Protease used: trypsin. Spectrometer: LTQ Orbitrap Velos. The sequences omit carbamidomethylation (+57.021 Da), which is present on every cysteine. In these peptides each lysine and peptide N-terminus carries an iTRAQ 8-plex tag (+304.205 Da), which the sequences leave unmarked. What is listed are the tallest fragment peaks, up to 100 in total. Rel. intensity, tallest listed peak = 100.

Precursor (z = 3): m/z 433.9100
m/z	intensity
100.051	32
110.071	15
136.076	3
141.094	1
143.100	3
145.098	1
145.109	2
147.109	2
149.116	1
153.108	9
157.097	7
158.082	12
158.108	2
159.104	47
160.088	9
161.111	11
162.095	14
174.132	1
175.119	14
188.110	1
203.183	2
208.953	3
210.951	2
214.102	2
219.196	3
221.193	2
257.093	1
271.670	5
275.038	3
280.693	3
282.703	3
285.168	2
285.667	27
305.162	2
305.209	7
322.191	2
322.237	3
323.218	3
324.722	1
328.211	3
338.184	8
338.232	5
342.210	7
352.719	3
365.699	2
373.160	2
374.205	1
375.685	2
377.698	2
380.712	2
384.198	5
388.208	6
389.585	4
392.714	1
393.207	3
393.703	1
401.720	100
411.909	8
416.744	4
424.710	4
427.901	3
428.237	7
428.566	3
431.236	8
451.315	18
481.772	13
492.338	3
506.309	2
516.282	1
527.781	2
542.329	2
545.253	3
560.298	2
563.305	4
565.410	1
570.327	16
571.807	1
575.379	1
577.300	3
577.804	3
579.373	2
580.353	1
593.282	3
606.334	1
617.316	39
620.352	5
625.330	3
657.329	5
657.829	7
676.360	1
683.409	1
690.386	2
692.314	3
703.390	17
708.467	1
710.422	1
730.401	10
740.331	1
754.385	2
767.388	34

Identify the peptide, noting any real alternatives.
1. QHIWNAAR (confidence 85%)
2. something else (confidence 15%)

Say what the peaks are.
175.119 y1, 431.236 y4, 617.316 y5, 730.401 y6, 365.699 y6++, 570.327 b2, 285.667 b2++, 683.409 b3, 342.210 b3++, 527.781 b6++, 563.305 b7++, 542.329 a2, 427.901 precursor-H2O+++, 428.237 precursor-NH3+++, 110.071 imm. H, 305.209 tag ion

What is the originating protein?
Uncharacterized protein (PTTT1_LOCUS36188, A0A8J9X789), residues 14 to 21.